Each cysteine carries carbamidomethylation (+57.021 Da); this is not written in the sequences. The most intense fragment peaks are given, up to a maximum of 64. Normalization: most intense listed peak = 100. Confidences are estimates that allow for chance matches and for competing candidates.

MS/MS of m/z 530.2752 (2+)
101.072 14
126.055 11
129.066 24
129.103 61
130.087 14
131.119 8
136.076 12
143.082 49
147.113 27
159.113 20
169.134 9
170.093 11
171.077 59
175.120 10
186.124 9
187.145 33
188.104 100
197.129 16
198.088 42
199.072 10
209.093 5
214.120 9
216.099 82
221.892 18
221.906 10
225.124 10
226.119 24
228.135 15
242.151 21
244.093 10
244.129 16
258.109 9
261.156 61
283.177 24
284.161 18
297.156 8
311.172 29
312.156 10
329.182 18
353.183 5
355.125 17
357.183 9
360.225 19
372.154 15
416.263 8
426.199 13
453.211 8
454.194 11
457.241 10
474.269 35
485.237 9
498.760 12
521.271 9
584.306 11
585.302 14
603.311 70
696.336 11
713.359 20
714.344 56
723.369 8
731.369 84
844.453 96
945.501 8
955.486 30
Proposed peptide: NTLQENVNK
Estimated confidence: confident
Formula: C43H74N14O17
Bond coverage: 8 of 8
From protein: Exportin-5 (XPO5, Q9HAV4)
Residues: 195-203
Organism: Homo sapiens
Measured neutral mass: 1058.536 Da
Fragment annotation:
- 101.072: immonium Q
- 129.103: y1-H2O
- 130.087: y1-NH3
- 147.113: y1
- 186.124: NV-CO internal
- 188.104: a2
- 198.088: b2-H2O
- 199.072: b2-NH3
- 214.120: NV internal
- 216.099: b2
- 242.151: LQ internal
- 244.093: EN internal
- 244.129: y2-NH3
- 258.109: QE internal
- 261.156: y2
- 311.172: b3-H2O
- 312.156: b3-NH3
- 329.182: b3
- 357.183: y6-H2O^2+
- 360.225: y3
- 372.154: QEN internal
- 457.241: b4
- 474.269: y4
- 485.237: LQEN internal
- 521.271: precursor-H2O^2+
- 585.302: y5-H2O
- 603.311: y5
- 713.359: y6-H2O
- 714.344: y6-NH3
- 731.369: y6
- 844.453: y7
- 945.501: y8

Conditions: The sample was sourced from Homo sapiens. Sample conditions: material: bladder tissue; method: LC-MS/MS, Q Exactive HF. Fragment ions were generated by HCD.